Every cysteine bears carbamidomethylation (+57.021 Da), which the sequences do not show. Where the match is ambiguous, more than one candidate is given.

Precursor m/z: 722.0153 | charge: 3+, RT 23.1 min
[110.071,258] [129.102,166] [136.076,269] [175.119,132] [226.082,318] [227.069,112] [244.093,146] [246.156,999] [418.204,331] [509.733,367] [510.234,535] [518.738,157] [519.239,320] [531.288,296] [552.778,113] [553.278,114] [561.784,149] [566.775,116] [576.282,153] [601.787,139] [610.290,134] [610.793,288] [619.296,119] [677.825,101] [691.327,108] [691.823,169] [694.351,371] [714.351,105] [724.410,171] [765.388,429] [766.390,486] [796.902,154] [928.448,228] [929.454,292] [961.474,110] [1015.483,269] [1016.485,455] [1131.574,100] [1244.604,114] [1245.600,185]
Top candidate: ENSDKPLHDISYAYLGDAR (0.50); else ENSDKPIHDISYAYLGDAR (0.50)
The sequence fits with Ile and with Leu.
Measured neutral mass: 2163.024 Da
Labelled peaks (first sequence): 175.119 (y1 +R); 246.156 (y2 +A); 418.204 (y4 +GD); 531.288 (y5 +L); 694.351 (y6 +Y); 765.388 (y7 +A); 928.448 (y8 +Y); 1015.483 (y9 +S); 244.093 (b2 +EN); 518.738 (b9(2+)); 226.082 (b2-H2O); 227.069 (b2-NH3); 509.733 (b9-H2O(2+)); 691.327 (b12-H2O(2+)); 110.071 (Imm-H); 136.076 (Imm-Y); 691.823 (b12-H2O(2+) iso1)

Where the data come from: The peptides come from proteins digested with trypsin. Instrument for these spectra: Orbitrap Astral.